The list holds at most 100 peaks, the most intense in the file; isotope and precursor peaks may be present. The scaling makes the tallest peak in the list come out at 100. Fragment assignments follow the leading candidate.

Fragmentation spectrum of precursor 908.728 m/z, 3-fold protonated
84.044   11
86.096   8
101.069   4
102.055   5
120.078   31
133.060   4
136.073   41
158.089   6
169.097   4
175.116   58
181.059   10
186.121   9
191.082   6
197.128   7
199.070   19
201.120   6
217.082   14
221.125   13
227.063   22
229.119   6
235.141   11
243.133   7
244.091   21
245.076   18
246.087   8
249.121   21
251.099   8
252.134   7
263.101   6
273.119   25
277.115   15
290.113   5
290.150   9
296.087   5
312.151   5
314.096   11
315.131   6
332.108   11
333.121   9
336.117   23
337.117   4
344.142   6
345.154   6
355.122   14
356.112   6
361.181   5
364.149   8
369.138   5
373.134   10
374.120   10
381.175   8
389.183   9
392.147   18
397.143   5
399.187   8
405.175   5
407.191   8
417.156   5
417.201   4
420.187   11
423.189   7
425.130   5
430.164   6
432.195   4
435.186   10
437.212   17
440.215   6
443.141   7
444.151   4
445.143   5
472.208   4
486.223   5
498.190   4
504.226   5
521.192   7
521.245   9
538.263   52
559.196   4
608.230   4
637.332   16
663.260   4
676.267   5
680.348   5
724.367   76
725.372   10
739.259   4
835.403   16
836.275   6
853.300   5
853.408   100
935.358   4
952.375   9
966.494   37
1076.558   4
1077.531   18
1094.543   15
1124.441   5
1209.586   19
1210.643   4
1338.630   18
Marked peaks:
175.116  y1 +R
290.150  y2 +D
437.212  y3 +F
538.263  y4 +T
637.332  y5 +V
724.367  y6 +S
853.408  y7 +E
966.494  y8 +I
1094.543  y9 +Q
1209.586  y10 +D
1338.630  y11 +E
277.115  b2 +FE
392.147  b3 +D
521.192  b4 +E
608.230  b5 +S
739.259  b6 +M
853.300  b7 +N
952.375  b8 +V
1124.441  b10 +GD
158.089  y1-NH3
273.119  y2-NH3
420.187  y3-NH3
521.245  y4-NH3
835.403  y7-H2O
1076.558  y9-H2O
1077.531  y9-NH3
836.275  b7-NH3
935.358  b8-NH3
249.121  a2
364.149  a3
199.070  ES-H2O internal
201.120  VT internal
217.082  ES internal
227.063  ED-H2O internal
229.119  VE internal
243.133  IE internal
244.091  DQ internal
245.076  ED internal
246.087  MN internal
263.101  FD internal
314.096  DES-H2O internal
332.108  DES internal
333.121  SMN internal
336.117  GDY internal
344.142  VED internal
355.122  EDQ-H2O internal
356.112  EDE-H2O internal
373.134  EDQ internal
374.120  EDE internal
417.201  ESVT internal
432.195  SMNV internal
435.186  VGDY internal
472.208  VEDQ internal
486.223  EDQI internal
84.044  Imm-E-H2O
86.096  Imm-L/I
101.069  Imm-Q
102.055  Imm-E
120.078  Imm-F
136.073  Imm-Y
337.117  GDY internal 13C
725.372  y6 13C
Rank 1: FEDESMNVGDYVEDQIESVTFDR (firm)
Modified residues: none
Theoretical neutral mass: 2723.1545 Da
Matched intensity: 80%
Neutral mass: 2723.162 Da
Stretches of unproven order: F1-E2, G9-D10, Y11-V12

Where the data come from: Phosphoproteomic-style LC-MS/MS runs of what is probably Klebsiella pneumoniae, with peptides enriched by hydroxy acid-modified metal oxide chromatography (HAMMOC). Runs include enriched samples, a precipitate fraction and a magA-labelled sample set, each in duplicate. The proteins had been digested by trypsin.